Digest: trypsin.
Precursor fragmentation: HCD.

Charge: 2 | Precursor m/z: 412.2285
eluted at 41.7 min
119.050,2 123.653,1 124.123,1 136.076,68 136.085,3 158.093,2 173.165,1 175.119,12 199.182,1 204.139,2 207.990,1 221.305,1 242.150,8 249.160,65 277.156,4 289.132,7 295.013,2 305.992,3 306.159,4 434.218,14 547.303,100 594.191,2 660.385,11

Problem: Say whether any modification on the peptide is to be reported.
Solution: No.

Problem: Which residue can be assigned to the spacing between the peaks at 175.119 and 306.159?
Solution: The gap equals 131.040 and corresponds to methionine (M), which has a residue mass of 131.040.

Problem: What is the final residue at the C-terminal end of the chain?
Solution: Arginine, R.

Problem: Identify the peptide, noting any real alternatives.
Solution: YILQMR - high

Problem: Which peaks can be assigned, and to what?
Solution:
136.076	imm Y
158.093	y1-NH3
175.119	y1
242.150	int(LQ)
249.160	a2
277.156	b2
289.132	y2-NH3
306.159	y2
434.218	y3
547.303	y4
660.385	y5

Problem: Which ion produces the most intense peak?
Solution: It is y4 at m/z 547.303: the last 4 residues (LQMR), charge 1+.

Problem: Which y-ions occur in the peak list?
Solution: y1, y2, y3, y4 and y5.

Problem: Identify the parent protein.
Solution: Protein POF1B (POF1B, Q8WVV4), residues 316 to 321.

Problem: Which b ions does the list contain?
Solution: b2.